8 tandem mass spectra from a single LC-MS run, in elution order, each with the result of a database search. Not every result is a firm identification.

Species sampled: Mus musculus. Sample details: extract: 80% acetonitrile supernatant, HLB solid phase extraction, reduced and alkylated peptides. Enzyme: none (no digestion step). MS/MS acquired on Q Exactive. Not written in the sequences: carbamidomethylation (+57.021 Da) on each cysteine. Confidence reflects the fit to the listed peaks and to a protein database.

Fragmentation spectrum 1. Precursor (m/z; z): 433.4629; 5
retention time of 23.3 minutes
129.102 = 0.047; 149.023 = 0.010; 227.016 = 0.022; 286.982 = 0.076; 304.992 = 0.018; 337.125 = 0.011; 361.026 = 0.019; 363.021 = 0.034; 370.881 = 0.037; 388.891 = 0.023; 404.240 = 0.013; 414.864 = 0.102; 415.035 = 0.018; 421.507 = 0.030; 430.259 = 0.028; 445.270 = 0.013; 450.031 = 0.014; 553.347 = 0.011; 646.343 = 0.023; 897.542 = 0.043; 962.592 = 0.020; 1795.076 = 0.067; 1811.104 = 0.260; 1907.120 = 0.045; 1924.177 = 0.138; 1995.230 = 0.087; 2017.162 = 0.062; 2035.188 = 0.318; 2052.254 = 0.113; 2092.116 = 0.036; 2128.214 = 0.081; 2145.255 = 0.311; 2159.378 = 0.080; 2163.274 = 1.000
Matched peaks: 1811.104 is y14; 1924.177 is y15 +L; 962.592 is y15²⁺; 1995.230 is y16 +A; 2052.254 is y17 +G; 646.343 is b6; 2017.162 is b17; 129.102 is y1-H2O; 897.542 is y14-NH3²⁺; 2035.188 is y17-NH3; 2163.274 is precursor
Top hit: [-17.0265]-QGALHRVPLRRHQSLRKK (prob. 90%)
Mass error: +0.4 ppm | Bond coverage: 6 of 17 | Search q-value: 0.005 | Precursor neutral mass: 2162.278 Da

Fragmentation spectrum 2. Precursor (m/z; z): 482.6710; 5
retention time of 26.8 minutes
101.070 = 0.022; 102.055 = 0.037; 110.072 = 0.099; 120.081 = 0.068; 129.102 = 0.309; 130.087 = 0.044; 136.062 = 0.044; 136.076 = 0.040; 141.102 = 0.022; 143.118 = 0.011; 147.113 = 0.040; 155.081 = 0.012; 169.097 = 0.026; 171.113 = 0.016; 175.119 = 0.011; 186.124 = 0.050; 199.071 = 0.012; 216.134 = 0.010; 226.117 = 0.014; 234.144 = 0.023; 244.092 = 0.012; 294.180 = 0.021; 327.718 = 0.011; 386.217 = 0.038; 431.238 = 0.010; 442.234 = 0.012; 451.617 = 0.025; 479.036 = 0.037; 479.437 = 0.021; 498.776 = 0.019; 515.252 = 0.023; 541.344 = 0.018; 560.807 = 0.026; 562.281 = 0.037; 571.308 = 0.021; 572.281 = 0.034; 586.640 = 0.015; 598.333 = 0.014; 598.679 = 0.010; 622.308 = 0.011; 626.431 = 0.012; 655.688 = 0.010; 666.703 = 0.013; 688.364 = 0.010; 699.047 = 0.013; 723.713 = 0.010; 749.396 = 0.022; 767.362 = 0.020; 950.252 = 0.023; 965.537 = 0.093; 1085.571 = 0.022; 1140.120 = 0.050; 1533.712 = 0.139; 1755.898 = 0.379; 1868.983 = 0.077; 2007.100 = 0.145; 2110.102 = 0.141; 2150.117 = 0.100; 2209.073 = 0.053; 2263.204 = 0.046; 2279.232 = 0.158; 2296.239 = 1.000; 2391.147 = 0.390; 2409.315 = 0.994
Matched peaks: 147.113 is y1 +K; 234.144 is y2 +S; 442.234 is y11³⁺; 1755.898 is y14 +FQR; 1868.983 is y15 +L; 2296.239 is y19; 171.113 is b2 +LG; 541.344 is b5 +KNK; 327.718 is b6²⁺ +L; 2263.204 is b19; 129.102 is y1-H2O; 130.087 is y1-NH3; 216.134 is y2-H2O; 141.102 is b3-H2O²⁺; 143.118 is a2; 2409.315 is precursor; 101.070 is imm(Q); 102.055 is imm(E); 110.072 is imm(H); 120.081 is imm(F)
Top hit: LGKNKLFQREPSAQHRWVSK (prob. 90%)
Mass error: -0.1 ppm | Bond coverage: 7 of 19 | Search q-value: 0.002 | Precursor neutral mass: 2408.319 Da

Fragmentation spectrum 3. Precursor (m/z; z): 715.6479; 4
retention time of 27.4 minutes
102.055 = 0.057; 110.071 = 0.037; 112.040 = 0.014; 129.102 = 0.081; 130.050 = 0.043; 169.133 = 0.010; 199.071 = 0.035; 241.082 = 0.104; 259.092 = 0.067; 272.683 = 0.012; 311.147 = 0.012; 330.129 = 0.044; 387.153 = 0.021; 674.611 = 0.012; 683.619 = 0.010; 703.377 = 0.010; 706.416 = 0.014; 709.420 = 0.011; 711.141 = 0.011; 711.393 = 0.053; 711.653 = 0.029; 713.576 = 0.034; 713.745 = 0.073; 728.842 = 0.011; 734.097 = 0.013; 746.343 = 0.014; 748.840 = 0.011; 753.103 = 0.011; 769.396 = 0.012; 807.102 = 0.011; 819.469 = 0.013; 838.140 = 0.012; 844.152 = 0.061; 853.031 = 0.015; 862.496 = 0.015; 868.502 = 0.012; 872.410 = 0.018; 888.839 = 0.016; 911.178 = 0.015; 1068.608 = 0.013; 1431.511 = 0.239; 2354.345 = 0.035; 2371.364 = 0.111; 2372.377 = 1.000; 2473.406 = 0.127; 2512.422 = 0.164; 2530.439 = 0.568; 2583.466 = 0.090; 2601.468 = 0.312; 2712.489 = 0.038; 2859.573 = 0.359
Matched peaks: no assignments
Top hit: unidentified
Precursor neutral mass: 2858.562 Da

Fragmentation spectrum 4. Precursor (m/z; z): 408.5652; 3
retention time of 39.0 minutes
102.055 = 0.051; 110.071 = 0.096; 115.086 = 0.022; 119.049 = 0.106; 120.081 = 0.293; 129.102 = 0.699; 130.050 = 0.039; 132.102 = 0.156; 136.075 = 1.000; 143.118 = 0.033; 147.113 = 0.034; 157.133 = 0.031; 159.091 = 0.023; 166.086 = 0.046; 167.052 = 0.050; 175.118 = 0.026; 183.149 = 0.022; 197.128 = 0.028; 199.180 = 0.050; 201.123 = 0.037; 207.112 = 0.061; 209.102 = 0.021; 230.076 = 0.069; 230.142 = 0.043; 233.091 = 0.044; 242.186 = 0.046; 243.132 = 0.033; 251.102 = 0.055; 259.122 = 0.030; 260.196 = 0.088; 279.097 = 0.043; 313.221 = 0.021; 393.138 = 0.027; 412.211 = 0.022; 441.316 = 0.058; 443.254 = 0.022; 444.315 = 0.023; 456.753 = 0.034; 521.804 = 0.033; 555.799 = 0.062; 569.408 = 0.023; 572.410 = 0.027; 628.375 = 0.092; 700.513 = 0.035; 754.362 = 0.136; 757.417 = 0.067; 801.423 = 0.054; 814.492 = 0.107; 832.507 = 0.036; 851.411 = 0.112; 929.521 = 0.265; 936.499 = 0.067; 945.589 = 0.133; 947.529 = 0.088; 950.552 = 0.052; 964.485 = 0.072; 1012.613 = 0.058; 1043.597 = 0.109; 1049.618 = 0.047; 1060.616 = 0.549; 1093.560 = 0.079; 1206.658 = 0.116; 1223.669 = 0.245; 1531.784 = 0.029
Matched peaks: 132.102 is y1 +L; 260.196 is y2 +K; 444.315 is y4 +AL; 572.410 is y5 +K; 700.513 is y6 +K; 945.589 is y8 +NM; 1060.616 is y9 +D; 279.097 is b2 +YD; 393.138 is b3 +N; 851.411 is b7; 964.485 is b8 +L; 242.186 is y2-H2O; 1043.597 is y9-NH3; 521.804 is y9-H2O²⁺; 251.102 is a2; 936.499 is a8; 313.221 is internal-KAL; 441.316 is internal-KKAL; 136.075 is imm(Y)
Top hit: YDNMKKALKL (prob. 99%)
Mass error: -0.5 ppm | Bond coverage: 9 of 9 | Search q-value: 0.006 | Precursor neutral mass: 1222.674 Da

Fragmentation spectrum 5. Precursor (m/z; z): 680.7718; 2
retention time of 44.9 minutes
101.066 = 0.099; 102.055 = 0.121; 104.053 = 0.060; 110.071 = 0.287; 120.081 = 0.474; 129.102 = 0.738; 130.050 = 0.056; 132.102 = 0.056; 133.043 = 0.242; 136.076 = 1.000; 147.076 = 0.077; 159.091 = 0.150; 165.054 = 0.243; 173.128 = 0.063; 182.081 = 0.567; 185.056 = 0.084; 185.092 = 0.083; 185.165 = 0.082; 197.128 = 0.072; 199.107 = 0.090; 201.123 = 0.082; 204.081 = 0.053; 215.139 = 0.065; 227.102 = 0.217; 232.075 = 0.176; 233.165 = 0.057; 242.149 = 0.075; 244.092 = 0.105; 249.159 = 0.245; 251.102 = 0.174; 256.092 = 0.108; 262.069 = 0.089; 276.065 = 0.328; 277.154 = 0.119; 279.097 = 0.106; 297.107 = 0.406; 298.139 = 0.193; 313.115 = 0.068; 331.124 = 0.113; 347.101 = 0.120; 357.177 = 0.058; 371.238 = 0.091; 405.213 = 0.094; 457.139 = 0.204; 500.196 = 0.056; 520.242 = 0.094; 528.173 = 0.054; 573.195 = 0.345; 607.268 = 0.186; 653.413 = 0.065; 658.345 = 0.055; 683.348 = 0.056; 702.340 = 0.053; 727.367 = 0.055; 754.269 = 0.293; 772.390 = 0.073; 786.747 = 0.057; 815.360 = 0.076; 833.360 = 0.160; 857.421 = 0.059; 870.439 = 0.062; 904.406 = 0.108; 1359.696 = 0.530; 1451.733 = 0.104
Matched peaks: 182.081 is y1 +Y; 297.107 is y2 +D; 457.139 is y3 +C; 528.173 is y4 +A; 754.269 is y6 +PE; 277.154 is b2 +YL; 405.213 is b3 +Q; 520.242 is b4 +D; 607.268 is b5 +S; 833.360 is b7 +PE; 904.406 is b8 +A; 279.097 is y2-H2O; 815.360 is b7-H2O; 249.159 is a2; 298.139 is internal-PEA; 313.115 is internal-QDS-H2O; 331.124 is internal-QDS; 347.101 is internal-ACD; 357.177 is internal-LQD; 573.195 is internal-PEACD; 102.055 is imm(E); 133.043 is imm(C(cam)); 136.076 is imm(Y)
Top hit: YLQDSPEACDY (prob. 99%)
Mass error: +0.1 ppm | Bond coverage: 8 of 10 | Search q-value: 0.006 | Precursor neutral mass: 1359.529 Da

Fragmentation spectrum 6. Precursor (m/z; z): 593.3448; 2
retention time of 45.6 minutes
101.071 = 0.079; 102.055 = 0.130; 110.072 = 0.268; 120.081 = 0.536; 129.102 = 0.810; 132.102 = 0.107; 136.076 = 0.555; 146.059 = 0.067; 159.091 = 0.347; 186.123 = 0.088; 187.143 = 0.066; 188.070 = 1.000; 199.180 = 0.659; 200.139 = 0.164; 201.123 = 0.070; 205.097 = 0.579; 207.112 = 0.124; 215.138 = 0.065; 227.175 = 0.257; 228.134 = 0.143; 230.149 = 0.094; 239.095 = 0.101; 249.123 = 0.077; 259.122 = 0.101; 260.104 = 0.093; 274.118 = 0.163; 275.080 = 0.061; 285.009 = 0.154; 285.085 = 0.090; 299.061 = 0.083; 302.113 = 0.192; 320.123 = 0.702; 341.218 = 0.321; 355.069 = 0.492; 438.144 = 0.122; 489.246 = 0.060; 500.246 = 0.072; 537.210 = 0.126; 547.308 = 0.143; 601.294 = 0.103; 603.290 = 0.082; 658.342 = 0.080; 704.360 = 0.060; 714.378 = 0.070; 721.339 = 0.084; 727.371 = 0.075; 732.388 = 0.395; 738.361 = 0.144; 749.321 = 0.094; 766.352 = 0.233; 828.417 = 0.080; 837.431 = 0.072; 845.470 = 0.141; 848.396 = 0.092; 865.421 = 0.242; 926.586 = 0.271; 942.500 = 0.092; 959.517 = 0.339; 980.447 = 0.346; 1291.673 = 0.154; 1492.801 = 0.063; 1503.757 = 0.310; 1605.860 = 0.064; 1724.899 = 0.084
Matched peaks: 132.102 is y1 +L; 547.308 is y5; 732.388 is y7 +GQ; 845.470 is y8 +L; 959.517 is y9 +N; 227.175 is b2 +LI; 341.218 is b3 +N; 215.138 is y2-H2O; 658.342 is y6-NH3; 714.378 is y7-H2O; 199.180 is a2; 101.071 is imm(Q); 102.055 is imm(E)
Top hit: LINLGQGKETL (prob. 95%)
Mass error: -1.2 ppm | Bond coverage: 5 of 10 | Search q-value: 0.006 | Precursor neutral mass: 1184.675 Da

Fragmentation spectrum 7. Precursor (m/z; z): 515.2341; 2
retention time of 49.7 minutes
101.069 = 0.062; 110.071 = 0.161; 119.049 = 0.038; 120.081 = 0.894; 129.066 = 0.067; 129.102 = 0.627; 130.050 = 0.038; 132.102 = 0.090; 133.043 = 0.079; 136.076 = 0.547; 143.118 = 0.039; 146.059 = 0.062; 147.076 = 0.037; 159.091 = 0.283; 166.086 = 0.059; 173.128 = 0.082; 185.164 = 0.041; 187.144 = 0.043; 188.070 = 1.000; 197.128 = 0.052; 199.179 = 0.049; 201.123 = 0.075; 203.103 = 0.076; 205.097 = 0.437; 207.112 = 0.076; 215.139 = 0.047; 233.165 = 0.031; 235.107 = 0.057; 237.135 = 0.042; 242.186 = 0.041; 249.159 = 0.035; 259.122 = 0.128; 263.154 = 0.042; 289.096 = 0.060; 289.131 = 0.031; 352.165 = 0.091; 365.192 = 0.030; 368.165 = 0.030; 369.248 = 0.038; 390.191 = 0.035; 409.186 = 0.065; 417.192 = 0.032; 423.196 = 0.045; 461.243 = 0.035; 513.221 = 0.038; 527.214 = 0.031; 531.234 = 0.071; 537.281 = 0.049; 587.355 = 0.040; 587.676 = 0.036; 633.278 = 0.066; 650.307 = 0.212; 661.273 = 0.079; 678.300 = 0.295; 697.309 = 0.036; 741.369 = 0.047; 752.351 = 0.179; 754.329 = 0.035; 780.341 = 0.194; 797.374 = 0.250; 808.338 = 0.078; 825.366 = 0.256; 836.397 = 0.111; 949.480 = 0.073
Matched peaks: 205.097 is y1 +W; 352.165 is y2 +F; 741.369 is y5 +KNF; 129.066 is b2 +AG; 289.096 is b3 +C; 417.192 is b4 +K; 531.234 is b5 +N; 678.300 is b6 +F; 825.366 is b7 +F; 513.221 is b5-H2O; 661.273 is b6-NH3; 808.338 is b7-NH3; 101.069 is a2; 650.307 is a6; 797.374 is a7; 409.186 is internal-NFF; 537.281 is internal-KNFF; 120.081 is imm(F); 133.043 is imm(C(cam)); 159.091 is imm(W)
Top hit: AGCKNFFW (prob. 95%)
Mass error: -0.2 ppm | Bond coverage: 6 of 7 | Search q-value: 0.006 | Precursor neutral mass: 1028.454 Da

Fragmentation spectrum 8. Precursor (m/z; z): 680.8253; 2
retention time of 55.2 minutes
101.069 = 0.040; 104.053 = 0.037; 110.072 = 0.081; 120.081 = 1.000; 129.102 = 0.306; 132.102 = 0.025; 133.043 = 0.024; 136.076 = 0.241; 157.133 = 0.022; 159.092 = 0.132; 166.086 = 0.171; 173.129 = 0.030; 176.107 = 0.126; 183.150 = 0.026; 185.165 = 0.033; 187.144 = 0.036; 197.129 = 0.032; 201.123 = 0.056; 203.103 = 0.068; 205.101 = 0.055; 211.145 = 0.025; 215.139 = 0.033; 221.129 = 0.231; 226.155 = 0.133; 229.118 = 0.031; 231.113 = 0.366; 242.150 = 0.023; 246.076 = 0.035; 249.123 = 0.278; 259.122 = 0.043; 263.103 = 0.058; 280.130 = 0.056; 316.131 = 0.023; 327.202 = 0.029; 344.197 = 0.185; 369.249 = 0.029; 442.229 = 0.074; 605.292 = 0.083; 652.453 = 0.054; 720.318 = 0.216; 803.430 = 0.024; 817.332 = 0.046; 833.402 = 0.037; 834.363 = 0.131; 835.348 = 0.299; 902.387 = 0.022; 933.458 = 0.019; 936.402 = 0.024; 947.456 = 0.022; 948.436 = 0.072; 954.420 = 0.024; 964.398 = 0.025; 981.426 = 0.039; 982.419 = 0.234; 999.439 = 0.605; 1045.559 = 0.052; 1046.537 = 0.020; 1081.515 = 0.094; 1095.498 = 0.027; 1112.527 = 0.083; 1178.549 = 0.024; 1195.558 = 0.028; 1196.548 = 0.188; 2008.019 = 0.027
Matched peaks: 166.086 is y1 +F; 280.130 is y2 +N; 902.387 is y7; 999.439 is y8 +P; 1112.527 is y9 +I; 249.123 is b2 +FT; 803.430 is b7; 1081.515 is b9 +YD; 1195.558 is b10 +N; 263.103 is y2-NH3; 981.426 is y8-H2O; 982.419 is y8-NH3; 1095.498 is y9-NH3; 1196.548 is y10-NH3; 231.113 is b2-H2O; 344.197 is b3-H2O; 1178.549 is b10-NH3; 221.129 is a2; 183.150 is internal-IP-CO; 187.144 is internal-TI-CO; 197.129 is internal-TI-H2O; 211.145 is internal-IP; 215.139 is internal-TI; 226.155 is internal-PK; 327.202 is internal-PKT; 442.229 is internal-PKTD; 605.292 is internal-PKTDY; 720.318 is internal-PKTDYD; 120.081 is imm(F); 136.076 is imm(Y)
Top hit: FTIPKTDYDNF (prob. 98%)
Mass error: +1.0 ppm | Bond coverage: 6 of 10 | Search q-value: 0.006 | Precursor neutral mass: 1359.636 Da